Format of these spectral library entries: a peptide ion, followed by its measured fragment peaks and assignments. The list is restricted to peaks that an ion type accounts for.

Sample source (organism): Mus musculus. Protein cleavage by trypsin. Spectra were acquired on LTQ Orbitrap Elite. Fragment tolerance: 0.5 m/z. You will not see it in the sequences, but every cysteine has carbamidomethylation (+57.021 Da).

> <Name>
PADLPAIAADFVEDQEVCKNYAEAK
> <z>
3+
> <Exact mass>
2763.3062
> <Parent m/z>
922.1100
#Product m/z,Int.,Ion
284.04,0.213,b3
369.34,0.081,a4
397.20,0.102,b4
398.32,0.020,b4 13C
678.49,0.031,b7
749.58,0.025,b8
973.40,0.030,y16^2
983.74,0.033,y8
984.66,0.011,y8 13C
1008.76,0.088,y17^2
1044.35,0.132,y18^2
1100.70,0.043,y19^2
1136.42,0.069,y20^2
1185.00,1.000,y21^2
1241.41,0.045,y22^2
1299.11,0.119,y23^2
1334.57,0.035,y24^2
1339.76,0.034,y11
1340.86,0.016,y11 13C
Chance of being right: 99%